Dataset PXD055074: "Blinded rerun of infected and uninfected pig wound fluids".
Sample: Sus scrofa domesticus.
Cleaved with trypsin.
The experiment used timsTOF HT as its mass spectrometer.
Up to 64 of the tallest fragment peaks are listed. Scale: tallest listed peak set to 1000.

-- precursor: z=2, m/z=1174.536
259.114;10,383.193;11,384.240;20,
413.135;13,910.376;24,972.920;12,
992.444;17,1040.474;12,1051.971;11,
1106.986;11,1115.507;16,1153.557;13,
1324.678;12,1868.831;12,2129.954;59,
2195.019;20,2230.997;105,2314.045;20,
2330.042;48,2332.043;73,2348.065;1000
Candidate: RNLPSDNQDLGLDGQEDDFTV
Probability: 90%
Alternative assignments: n/a
Molecular formula: C97H150N28O40; Theoretical neutral mass: 2347.0564 Da; Share of listed intensity explained: 82%; Source protein: Serglycin (SRGN, A0A0B8RT48); Position in protein: 131-151; Species: Sus scrofa; Observed mass: 2347.057 Da; Order taken from the database: R1-L3, P4-D9, G11-D13, G14-F19
Ion assignments: y8 910.376, b3 384.240, b9 1040.474, b10 1153.557, b19 2129.954, b20 2230.997, b20-H2O++ 1106.986, precursor 2348.065